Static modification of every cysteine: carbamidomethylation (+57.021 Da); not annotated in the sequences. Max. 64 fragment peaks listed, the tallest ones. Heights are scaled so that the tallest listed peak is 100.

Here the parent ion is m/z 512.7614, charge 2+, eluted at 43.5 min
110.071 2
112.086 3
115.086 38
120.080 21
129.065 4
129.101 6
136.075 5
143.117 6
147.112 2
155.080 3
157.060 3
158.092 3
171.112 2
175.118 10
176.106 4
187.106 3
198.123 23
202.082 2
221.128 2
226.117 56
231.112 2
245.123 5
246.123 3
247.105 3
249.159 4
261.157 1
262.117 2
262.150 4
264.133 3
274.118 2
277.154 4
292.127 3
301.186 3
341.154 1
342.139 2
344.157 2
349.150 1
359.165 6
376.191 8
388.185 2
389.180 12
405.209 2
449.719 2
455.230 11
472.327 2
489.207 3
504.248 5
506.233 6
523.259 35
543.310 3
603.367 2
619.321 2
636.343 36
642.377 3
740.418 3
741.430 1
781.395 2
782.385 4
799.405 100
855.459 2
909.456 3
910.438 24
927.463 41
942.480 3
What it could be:
- PQYIFNSR (confidence 0.99)
Chemical formula: C47H69N13O13; Calculated monoisotopic mass: 1023.5138 Da; Precursor error: -5.4 ppm; Cleavages seen: 7 of 7; Source protein: Eukaryotic translation initiation factor 5B (EIF5B, O60841); Residues: 1098-1105; Species: Homo sapiens; Precursor neutral mass: 1023.508 Da; Peptide ends: one end was not made by the enzyme; Residues the ladder does not order: none
Peak identities: 112.09: imm. R-NH3, 120.08: imm. F, 136.08: imm. Y, 158.09: y(1)-NH3, 175.12: y(1), 198.12: a(2), 202.08: NS internal, 226.12: b(2), 245.12: y(2)-NH3, 249.16: YI-CO internal, 261.16: IF internal, 262.12: FN internal, 262.15: y(2), 264.13: QY-CO internal, 277.15: YI internal, 292.13: QY internal, 349.15: FNS internal, 359.17: y(3)-NH3, 376.19: y(3), 389.18: b(3), 405.21: QYI internal, 455.23: y(7)-H2O^2, 504.25: precursor-NH3^2, 506.23: y(4)-NH3, 523.26: y(4), 619.32: y(5)-NH3, 636.34: y(5), 781.40: y(6)-H2O, 782.39: y(6)-NH3, 799.41: y(6), 909.46: y(7)-H2O, 910.44: y(7)-NH3, 927.46: y(7)

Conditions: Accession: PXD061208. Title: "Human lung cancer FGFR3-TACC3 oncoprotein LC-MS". Organism of origin: Homo sapiens. The sample: strain: A549; material: cell lysate immunoprecipitate; genotype: FGFR3 overexpression; extract: anti-FLAG immunoprecipitation. enzyme=trypsin. The spectra come from Orbitrap Exploris 480, and fragmentation was by HCD.